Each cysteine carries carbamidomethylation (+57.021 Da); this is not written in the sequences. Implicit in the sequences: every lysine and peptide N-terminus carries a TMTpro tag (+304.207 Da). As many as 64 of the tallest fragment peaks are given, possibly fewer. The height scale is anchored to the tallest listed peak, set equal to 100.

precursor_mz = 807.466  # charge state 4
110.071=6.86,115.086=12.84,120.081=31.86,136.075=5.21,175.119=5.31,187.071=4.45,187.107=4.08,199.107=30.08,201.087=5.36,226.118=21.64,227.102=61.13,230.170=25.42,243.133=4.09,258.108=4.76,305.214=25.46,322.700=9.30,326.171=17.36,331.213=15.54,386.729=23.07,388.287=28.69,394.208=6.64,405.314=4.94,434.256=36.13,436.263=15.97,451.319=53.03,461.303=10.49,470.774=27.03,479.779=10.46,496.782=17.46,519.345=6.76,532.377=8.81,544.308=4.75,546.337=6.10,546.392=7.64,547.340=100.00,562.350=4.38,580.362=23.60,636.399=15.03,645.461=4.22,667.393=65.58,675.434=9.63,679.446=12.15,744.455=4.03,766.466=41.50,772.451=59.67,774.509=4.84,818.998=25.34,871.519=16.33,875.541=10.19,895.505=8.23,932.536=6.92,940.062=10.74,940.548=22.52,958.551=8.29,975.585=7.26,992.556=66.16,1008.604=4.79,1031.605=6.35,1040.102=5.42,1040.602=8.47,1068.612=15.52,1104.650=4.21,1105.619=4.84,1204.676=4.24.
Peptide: ELPQVSFVKLEAEGVPEVSEK
Estimated confidence: very strong, 99%
PTMs: only the fixed ones | Molecular formula: C128[13C]21H243N27[15N]6O44 | Matched intensity: 77% | Backbone bonds with an ion: 18 of 20 | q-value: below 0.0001 | Protein match: Glutaredoxin-3 (GLRX3, O76003)
Peak identities: 120.081 is Imm-F, 187.071 is EG internal, 187.107 is VS internal, 199.107 is PE-CO internal, 201.087 is EA internal, 226.118 is PQ internal, 227.102 is PE internal, 243.133 is LE internal, 258.108 is AEG internal, 305.214 is cleaved tag, 326.171 is VPE internal, 434.256 is b1, 451.319 is y1, 496.782 is y6(2+), 519.345 is a2, 532.377 is VK internal, 546.392 is KL internal, 547.340 is b2, 562.350 is y2-H2O, 580.362 is y2, 645.461 is VKL internal, 667.393 is y3, 675.434 is KLE internal, 679.446 is FVK internal, 744.455 is a4, 766.466 is y4, 772.451 is b4, 774.509 is VKLE internal, 818.998 is b9(2+), 871.519 is b5, 875.541 is b10(2+), 895.505 is y5, 940.062 is b11(2+), 940.548 is b6-H2O, 958.551 is b6, 975.585 is b12(2+), 992.556 is y6, 1040.102 is b13(2+), 1040.602 is b13(2+) M+1, 1068.612 is b14(2+), 1105.619 is b7

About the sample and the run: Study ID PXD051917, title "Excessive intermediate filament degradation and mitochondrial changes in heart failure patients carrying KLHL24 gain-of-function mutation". Sample source (organism): Homo sapiens. The sample was digested using trypsin. Fragment spectra were generated by HCD and measured on Orbitrap Exploris 480.